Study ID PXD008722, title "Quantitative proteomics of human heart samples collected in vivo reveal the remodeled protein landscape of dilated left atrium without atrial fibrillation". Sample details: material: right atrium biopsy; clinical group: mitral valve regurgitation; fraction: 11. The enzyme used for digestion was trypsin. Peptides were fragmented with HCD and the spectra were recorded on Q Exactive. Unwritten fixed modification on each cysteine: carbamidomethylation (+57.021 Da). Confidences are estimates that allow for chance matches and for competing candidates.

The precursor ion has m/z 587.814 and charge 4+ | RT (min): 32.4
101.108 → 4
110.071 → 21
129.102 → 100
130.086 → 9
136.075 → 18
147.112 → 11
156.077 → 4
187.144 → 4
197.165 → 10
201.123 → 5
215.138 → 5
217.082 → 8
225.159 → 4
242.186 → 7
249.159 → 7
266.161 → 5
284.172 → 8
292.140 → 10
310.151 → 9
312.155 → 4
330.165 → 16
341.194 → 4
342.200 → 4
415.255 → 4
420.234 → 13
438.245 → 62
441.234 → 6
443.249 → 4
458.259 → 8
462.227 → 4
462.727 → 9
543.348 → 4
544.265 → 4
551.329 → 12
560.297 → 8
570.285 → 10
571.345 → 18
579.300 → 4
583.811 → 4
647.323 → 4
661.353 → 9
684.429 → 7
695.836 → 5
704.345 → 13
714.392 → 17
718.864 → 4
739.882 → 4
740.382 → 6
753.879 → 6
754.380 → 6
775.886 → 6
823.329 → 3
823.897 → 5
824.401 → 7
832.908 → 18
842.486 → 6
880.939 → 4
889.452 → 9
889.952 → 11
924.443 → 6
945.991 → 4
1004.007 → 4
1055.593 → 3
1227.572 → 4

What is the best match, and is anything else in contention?
KLTDIINNDHENVKYLPGHK (very strong, 99%)

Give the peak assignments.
{"a_1": 101.108, "immonium H": 110.071, "y_1-H2O": 129.102, "y_1-NH3": 130.086, "immonium Y": 136.075, "y_1": 147.112, "internal LT-CO": 187.144, "internal LT": 215.138, "internal TD": 217.082, "b_2-NH3": 225.159, "b_2": 242.186, "y_2-H2O": 266.161, "y_2": 284.172, "internal PGH": 292.140, "internal LTD-H2O": 312.155, "internal LTD": 330.165, "y_3": 341.194, "internal DII": 342.200, "y_4-H2O": 420.234, "y_4": 438.245, "y_11+++": 441.234, "internal LTDI": 443.249, "b_4": 458.259, "a_5": 543.348, "y_5": 551.329, "b_5": 571.345, "b_11++": 647.323, "y_11++": 661.353, "b_6": 684.429, "b_12-NH3++": 695.836, "b_12++": 704.345, "y_6": 714.392, "y_12++": 718.864, "b_13++": 753.879, "b_13++ isotope": 754.380, "y_13++": 775.886, "y_14-H2O++": 823.897, "y_14-NH3++": 824.401, "y_14++": 832.908, "y_7": 842.486, "y_15-NH3++": 880.939, "y_15++": 889.452, "y_15++ isotope": 889.952, "y_16++": 945.991, "y_9": 1055.593}

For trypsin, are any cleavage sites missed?
2; cleavage was missed after K1 and K14.

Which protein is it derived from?
Glycerol-3-phosphate dehydrogenase 1-like protein (GPD1L, Q8N335), residues 51 to 70.